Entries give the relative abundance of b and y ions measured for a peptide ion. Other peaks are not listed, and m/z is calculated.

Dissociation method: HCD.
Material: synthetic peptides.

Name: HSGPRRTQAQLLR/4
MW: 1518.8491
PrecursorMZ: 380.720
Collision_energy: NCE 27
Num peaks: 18
175.1190 15 y_1
225.0982 3 b_2
231.1297 2 b_6^3
288.2030 11 y_2
307.4985 2 b_8^3
331.1775 1 b_9^3
373.8637 11 b_10^3
396.7148 9 b_7^2
401.2871 17 y_3
411.5584 7 b_11^3
432.5934 11 y_11^3
461.6040 100 y_12^3
496.2627 6 b_9^2
529.3456 7 y_4
560.2919 11 b_10^2
600.3828 4 y_5
616.8340 6 b_11^2
728.4413 1 y_6

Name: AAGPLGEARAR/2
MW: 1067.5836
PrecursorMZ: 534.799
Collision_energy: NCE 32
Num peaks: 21
143.0815 10 b_2
175.1190 23 y_1
200.1030 7 b_3
246.1561 7 y_2
297.1557 4 b_4
330.1828 3 y_6^2
410.2398 5 b_5
435.2512 43 y_8^2
463.7620 100 y_9^2
467.2613 3 b_6
473.2943 18 y_4
499.2805 32 y_10^2
596.3038 5 b_7
602.3369 5 y_5
659.3583 18 y_6
667.3409 1 b_8
772.4424 5 y_7
823.4421 7 b_9
869.4952 5 y_8
894.4792 10 b_10
926.5167 5 y_9

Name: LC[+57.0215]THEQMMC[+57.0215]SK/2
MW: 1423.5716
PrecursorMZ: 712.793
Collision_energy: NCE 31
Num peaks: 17
147.1128 29 y_1
234.1448 45 y_2
274.1220 35 b_2
394.1755 32 y_3
512.2286 22 b_4
525.2159 28 y_4
525.7119 36 y_8^2
576.2357 50 y_9^2
641.2712 17 b_5
656.2511 100 y_10^2
656.2565 100 y_5
784.3150 33 y_6
900.3702 27 b_7
913.3576 62 y_7
1031.4108 19 b_8
1050.4165 42 y_8
1151.4642 48 y_9

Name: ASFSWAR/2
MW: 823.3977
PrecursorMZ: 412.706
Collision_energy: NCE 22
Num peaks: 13
159.0764 36 b_2
175.1190 5 y_1
246.1561 9 y_2
260.1373 1 y_4^2
306.1448 2 b_3
333.6715 51 y_5^2
377.1876 9 y_6^2
393.1768 5 b_4
432.2354 38 y_3
519.2674 96 y_4
650.2933 1 b_6
666.3358 100 y_5
753.3679 26 y_6

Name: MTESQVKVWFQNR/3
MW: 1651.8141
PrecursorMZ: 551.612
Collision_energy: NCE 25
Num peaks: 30
175.1190 1 y_1
233.0954 18 b_2
282.6481 1 y_4^2
289.1619 1 y_2
362.1380 1 b_3
375.6877 1 y_5^2
402.6996 1 b_7^2
417.2205 4 y_3
425.2219 1 y_6^2
449.1701 1 b_4
452.2339 1 b_8^2
489.2694 5 y_7^2
538.8036 5 y_8^2
545.2735 1 b_9^2
564.2889 11 y_4
577.2286 1 b_5
602.8329 4 y_9^2
618.8077 1 b_10^2
646.3489 31 y_10^2
676.2971 2 b_6
682.8370 1 b_11^2
710.8702 82 y_11^2
750.3682 12 y_5
761.3940 100 y_12^2
804.3920 1 b_7
849.4366 7 y_6
903.4604 2 b_8
977.5316 3 y_7
1076.6000 1 y_8
1089.5398 1 b_9

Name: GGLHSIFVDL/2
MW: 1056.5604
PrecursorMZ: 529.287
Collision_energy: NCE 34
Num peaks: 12
115.0502 1 b_2
132.1019 73 y_1
228.1343 2 b_3
247.1288 95 y_2
346.1973 3 y_3
356.6925 2 b_7^2
365.1932 28 b_4
452.2252 41 b_5
565.3093 45 b_6
712.3777 100 b_7
811.4461 29 b_8
926.4730 30 b_9

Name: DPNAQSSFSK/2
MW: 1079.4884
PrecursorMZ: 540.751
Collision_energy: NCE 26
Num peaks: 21
147.1128 14 y_1
213.0870 29 b_2
234.1448 25 y_2
327.1299 32 b_3
342.1716 2 y_6^2
377.6901 2 y_7^2
381.2133 14 y_3
398.1670 51 b_4
434.7116 16 y_8^2
468.2453 22 y_4
483.2380 100 y_9^2
526.2256 18 b_5
555.2773 74 y_5
613.2576 5 b_6
683.3359 89 y_6
700.2897 2 b_7
754.3730 79 y_7
847.3581 4 b_8
868.4159 65 y_8
934.3901 4 b_9
965.4687 1 y_9